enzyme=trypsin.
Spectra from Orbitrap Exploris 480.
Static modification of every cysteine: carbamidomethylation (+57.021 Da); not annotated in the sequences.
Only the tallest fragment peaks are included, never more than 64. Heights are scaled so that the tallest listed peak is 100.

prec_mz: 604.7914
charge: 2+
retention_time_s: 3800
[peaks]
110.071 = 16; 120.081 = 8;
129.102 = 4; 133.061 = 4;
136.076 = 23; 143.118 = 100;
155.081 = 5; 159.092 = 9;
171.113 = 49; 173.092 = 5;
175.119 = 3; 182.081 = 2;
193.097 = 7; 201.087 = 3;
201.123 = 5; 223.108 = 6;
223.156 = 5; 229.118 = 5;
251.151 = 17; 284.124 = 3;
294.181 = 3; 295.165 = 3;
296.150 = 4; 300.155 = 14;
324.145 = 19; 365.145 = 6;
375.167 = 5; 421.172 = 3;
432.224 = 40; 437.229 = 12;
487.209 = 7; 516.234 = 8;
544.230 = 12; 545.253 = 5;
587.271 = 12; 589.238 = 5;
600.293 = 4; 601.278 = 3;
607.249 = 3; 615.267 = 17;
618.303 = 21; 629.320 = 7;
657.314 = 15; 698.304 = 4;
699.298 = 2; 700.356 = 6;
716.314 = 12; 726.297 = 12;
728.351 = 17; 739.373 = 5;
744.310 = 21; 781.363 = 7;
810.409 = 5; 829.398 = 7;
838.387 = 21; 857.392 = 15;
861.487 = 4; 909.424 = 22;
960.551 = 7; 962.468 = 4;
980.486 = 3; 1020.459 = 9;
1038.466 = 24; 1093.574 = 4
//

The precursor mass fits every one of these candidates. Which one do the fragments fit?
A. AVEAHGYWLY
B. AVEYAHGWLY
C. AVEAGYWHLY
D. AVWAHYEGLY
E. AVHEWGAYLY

It is C, AVEAGYWHLY. Matched b and y ions: 8 for A, 7 for B, 10 for C, 7 for D and 4 for E.

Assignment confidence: 99%
Labelled peaks: y1 = 182.081 | y2 = 295.165 | y3 = 432.224 | y4 = 618.303 | y5 = 781.363 | y6 = 838.387 | y7 = 909.424 | y8 = 1038.466 | b2 = 171.113 | b3 = 300.155 | y4-H2O = 600.293 | y8-H2O = 1020.459 | a2 = 143.118 | internal EA-CO = 173.092 | internal EA = 201.087 | internal VE-CO = 201.123 | internal HL-CO = 223.156 | internal VE = 229.118 | internal HL = 251.151 | internal WH-CO = 296.150 | internal WH = 324.145 | internal EAGY = 421.172 | internal WHL = 437.229 | internal YWH = 487.209 | internal GYWH = 544.230 | imm. H = 110.071 | imm. Y = 136.076 | imm. W = 159.092